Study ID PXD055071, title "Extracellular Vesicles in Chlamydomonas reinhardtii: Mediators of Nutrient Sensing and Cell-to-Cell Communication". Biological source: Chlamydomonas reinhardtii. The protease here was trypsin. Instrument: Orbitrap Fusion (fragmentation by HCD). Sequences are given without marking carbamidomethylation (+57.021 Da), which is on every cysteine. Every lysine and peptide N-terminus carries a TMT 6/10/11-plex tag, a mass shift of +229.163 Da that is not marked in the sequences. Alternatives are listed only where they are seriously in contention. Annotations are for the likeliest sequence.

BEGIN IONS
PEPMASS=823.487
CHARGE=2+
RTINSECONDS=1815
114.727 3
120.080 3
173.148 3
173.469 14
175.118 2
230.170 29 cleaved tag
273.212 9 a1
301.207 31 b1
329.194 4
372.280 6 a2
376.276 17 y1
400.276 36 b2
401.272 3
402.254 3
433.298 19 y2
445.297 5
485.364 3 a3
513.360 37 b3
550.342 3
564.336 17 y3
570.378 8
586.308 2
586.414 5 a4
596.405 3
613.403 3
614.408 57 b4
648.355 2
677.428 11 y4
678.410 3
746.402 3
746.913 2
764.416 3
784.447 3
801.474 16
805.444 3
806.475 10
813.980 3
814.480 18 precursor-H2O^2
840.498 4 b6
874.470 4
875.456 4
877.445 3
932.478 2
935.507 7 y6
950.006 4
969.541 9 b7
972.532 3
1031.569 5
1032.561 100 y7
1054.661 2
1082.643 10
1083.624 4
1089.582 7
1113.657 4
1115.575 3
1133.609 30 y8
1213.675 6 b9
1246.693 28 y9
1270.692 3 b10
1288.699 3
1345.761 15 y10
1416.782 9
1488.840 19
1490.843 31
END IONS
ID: AVLTPEEIMGK
Confidence: very strong, 99%
Lower-ranked matches: n/a
Mods: only the fixed ones | Share of listed intensity explained: 69% | Bonds covered: 10 of 10 | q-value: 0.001 | Source protein: 1,3-beta-glucan synthase (CHLRE_13g574900v5, A0A2K3CZX6) | Location: 994-1004 | Organism: Chlamydomonas reinhardtii | Stretches of unproven order: none